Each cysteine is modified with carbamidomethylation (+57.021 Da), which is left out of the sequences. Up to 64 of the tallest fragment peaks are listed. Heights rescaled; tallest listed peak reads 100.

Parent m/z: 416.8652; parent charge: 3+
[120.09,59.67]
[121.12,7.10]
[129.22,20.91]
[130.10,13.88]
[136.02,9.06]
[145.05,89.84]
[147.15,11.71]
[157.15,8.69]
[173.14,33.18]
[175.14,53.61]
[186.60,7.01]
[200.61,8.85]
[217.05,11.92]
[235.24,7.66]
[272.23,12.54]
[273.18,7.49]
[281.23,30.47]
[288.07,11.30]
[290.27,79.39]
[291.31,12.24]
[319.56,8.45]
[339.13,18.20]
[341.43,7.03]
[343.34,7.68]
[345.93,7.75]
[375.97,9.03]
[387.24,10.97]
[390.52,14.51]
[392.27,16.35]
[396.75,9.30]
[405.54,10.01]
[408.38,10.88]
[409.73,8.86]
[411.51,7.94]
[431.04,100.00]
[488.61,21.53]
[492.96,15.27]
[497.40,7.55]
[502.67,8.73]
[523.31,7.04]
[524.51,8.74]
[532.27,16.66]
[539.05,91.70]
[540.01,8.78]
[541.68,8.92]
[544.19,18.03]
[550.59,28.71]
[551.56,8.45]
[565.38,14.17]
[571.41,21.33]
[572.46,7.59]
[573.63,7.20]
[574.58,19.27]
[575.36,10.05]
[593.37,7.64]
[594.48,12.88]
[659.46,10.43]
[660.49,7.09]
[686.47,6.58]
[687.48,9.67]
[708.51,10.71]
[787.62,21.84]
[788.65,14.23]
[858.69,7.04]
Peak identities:
| m/z | ion |
|---|---|
| 175.14 | y1 |
| 290.27 | y2 |
| 281.23 | y4^2 |
| 339.13 | y5^2 |
| 431.04 | y7^2 |
| 488.61 | y8^2 |
| 539.05 | y9^2 |
| 574.58 | y10^2 |
| 173.14 | b2 |
| 157.15 | y1-18 |
| 387.24 | y3-18 |
| 544.19 | y4-17 |
| 145.05 | a2 |
Suggested sequence: TATDALDRDDR, probability 0.99
Mods: none | Formula: C48H81N17O22 | Calculated mass: 1247.5742 Da | Precursor error: -0.3 ppm | Backbone bonds with an ion: 8 of 10 | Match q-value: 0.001 | Neutral mass: 1247.574 Da

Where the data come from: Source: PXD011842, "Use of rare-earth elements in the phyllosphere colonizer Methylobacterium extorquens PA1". This one is from Methylorubrum extorquens PA1. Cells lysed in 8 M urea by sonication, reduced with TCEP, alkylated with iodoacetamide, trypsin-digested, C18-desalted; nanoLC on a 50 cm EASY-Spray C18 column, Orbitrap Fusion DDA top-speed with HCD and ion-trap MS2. Conditions of this sample: strain: PA1; material: bacterial cells. For digestion, trypsin was used. The measurements used Orbitrap Fusion as the mass spectrometer and HCD for fragmentation. MS2 resolution: low (0.5 m/z tolerance).